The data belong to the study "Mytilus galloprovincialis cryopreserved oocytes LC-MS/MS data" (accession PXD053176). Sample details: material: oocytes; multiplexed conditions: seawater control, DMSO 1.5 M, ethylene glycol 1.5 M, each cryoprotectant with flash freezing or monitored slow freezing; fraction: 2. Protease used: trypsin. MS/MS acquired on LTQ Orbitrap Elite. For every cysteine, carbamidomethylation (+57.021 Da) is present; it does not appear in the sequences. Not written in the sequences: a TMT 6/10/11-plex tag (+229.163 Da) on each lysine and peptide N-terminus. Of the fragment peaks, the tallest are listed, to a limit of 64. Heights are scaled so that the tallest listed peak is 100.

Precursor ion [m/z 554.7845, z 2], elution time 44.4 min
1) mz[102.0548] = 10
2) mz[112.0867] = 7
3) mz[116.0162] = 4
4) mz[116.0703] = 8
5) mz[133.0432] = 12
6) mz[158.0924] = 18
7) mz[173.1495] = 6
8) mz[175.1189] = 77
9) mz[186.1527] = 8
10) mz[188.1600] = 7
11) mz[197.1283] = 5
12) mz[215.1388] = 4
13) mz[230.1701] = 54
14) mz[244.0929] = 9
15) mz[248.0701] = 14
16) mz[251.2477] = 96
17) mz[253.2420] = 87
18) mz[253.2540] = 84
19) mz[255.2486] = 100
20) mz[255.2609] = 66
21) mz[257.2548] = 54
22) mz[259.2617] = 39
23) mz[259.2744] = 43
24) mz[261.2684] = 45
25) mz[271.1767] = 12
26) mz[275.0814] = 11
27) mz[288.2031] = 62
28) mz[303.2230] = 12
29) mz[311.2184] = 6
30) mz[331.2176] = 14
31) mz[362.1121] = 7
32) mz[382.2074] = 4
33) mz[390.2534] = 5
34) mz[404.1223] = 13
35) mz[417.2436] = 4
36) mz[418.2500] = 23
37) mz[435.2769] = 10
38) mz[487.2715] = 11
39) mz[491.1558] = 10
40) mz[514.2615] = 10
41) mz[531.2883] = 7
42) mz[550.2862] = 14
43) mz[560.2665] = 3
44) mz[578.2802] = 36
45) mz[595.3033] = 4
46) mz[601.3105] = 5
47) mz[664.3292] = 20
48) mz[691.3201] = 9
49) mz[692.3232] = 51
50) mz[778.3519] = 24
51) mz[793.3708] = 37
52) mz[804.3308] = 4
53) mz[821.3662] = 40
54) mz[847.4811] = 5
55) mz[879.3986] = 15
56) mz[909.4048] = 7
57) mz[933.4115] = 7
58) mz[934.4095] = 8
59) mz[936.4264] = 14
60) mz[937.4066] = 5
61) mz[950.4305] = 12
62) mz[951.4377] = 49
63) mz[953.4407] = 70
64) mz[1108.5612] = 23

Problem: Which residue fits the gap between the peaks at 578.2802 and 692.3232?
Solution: The two peaks differ by 114.0430; this matches asparagine (N), residue mass 114.0429.

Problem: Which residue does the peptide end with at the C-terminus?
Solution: Arginine (R).

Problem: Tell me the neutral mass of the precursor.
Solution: 1107.554 Da, from (m/z − 1.00728) × 2.

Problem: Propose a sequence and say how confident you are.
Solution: TSCNEIR [almost certain, 99%]

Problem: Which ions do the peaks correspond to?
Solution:
immonium E: 102.0548
immonium R-NH3: 112.0867
immonium C(cam): 133.0432
y1-NH3: 158.0924
y1: 175.1189
whole tag: 230.1701
y2-NH3: 271.1767
y2: 288.2031
a1: 303.2230
b1: 331.2176
internal SCN: 362.1121
a2: 390.2534
internal CNE: 404.1223
y3: 417.2436
b2: 418.2500
internal SCNE: 491.1558
y4-NH3: 514.2615
y4: 531.2883
a3: 550.2862
b3-H2O: 560.2665
b3: 578.2802
a4: 664.3292
y5: 691.3201
b4: 692.3232
y6: 778.3519
a5: 793.3708
b5: 821.3662
p: 1108.5612

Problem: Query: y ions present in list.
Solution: y1, y2, y3, y4, y5 and y6.